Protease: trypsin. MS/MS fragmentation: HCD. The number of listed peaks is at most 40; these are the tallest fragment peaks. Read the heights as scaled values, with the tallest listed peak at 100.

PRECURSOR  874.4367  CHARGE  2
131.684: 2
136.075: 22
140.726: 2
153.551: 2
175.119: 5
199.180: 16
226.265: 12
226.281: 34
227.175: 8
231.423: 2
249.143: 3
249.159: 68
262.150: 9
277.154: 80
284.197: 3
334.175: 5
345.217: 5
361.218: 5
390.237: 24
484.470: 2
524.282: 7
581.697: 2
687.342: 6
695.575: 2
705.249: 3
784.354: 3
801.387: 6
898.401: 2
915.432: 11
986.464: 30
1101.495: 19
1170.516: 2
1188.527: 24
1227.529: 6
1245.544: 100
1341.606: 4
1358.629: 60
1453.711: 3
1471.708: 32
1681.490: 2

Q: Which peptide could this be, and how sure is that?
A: YIILGSDANNYYVSR
Posterior probability: 0.99
Alternatives: none in contention

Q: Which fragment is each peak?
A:
y1: 175.119
y2: 262.150
y3: 361.218
y4: 524.282
y5: 687.342
y6: 801.387
y7: 915.432
y8: 986.464
y9: 1101.495
y10: 1188.527
y11: 1245.544
y12: 1358.629
y13: 1471.708
b2: 277.154
b3: 390.237
y6-NH3: 784.354
y7-NH3: 898.401
y10-H2O: 1170.516
y11-H2O: 1227.529
y12-NH3: 1341.606
y13-H2O: 1453.711
a2: 249.159
int(II-CO): 199.180
int(II): 227.175
int(ILG): 284.197
imm(Y): 136.075